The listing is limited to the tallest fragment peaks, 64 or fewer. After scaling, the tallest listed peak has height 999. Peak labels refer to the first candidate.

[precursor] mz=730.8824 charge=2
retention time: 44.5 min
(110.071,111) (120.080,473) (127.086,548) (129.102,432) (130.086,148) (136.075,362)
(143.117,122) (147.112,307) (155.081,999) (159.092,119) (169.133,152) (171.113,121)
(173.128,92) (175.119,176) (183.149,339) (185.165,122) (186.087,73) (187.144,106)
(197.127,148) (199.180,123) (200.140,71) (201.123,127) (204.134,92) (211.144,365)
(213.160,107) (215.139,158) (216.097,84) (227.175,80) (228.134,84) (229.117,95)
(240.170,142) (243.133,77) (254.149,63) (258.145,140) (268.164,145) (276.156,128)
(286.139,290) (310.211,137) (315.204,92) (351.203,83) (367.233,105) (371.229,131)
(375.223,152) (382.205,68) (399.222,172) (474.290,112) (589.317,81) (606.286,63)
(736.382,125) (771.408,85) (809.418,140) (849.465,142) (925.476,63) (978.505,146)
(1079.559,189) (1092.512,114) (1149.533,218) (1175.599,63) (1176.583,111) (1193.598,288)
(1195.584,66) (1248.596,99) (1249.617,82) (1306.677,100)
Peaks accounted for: 155.081 [b2]; 127.086 [a2]; 120.080 [Imm-F]; 129.102 [y1-H2O]; 211.144 [internal PI]; 183.149 [internal PI-CO]; 147.112 [y1]; 1193.598 [y10]; 1079.559 [y9]; 215.139 [internal EL-CO]; 375.223 [y3]; 130.086 [y1-NH3]; 978.505 [y8]; 268.164 [b3]; 240.170 [a3]; 849.465 [y7]; 258.145 [y2-H2O]; 276.156 [y2]; 201.123 [internal VE-CO]; 736.382 [y6]; 474.290 [y4]; 1176.583 [y10-NH3]; 1306.677 [y11]; 229.117 [internal VE]; 216.097 [internal NT]; 228.134 [internal IN]; 589.317 [y5]; 243.133 [internal EL]; 200.140 [internal IN-CO]; 382.205 [b4]; 1175.599 [y10-H2O]
Candidate: GPINTELFDVVEK
Confidence: 99%
PTMs: none
Calculated mass: 1459.7559 Da
Precursor mass error: -3.8 ppm
Share of listed intensity explained: 61%
Cleavages seen: 11 of 12
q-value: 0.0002
Precursor neutral mass: 1459.750 Da

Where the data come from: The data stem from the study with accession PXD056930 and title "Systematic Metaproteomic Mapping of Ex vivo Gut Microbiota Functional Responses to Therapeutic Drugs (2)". Experimental condition: organism: human gut metagenome; material: feces (ex vivo cultured gut microbiota). Proteolysis: trypsin. Peptides were fragmented with HCD and the spectra were recorded on Orbitrap Exploris 480.